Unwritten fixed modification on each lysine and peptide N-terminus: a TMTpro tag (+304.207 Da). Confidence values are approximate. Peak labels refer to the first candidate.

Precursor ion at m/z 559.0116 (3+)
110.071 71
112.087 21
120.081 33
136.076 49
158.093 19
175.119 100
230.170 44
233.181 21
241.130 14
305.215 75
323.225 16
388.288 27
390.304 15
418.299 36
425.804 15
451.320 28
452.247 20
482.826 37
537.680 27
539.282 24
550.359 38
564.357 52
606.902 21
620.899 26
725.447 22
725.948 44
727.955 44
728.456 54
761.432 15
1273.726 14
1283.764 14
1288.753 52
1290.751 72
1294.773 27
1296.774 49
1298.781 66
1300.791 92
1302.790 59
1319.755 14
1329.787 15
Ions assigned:
175.12  y1
418.30  b1
425.80  b2++
482.83  b3++
564.36  b4++
620.90  b5++
158.09  y1-NH3
761.43  y6-CH4SO
390.30  a1
537.68  precursor-CH4SO+++
112.09  imm. R-NH3
136.08  imm. Y
305.22  cleaved tag
Possible identities:
#1 IKNYILM(ox)R - 99%
Error: -1.1 ppm; Matched intensity: 33%; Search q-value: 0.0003; Taxon: Homo sapiens; Precursor neutral mass: 1674.013 Da

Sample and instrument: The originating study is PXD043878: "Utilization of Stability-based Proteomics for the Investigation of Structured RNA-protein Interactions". Origin (species): Homo sapiens. Recorded for this sample: strain: LNCaP; material: nuclear lysate. Digestion was done with trypsin. Data were collected with HCD fragmentation on Orbitrap Exploris 480.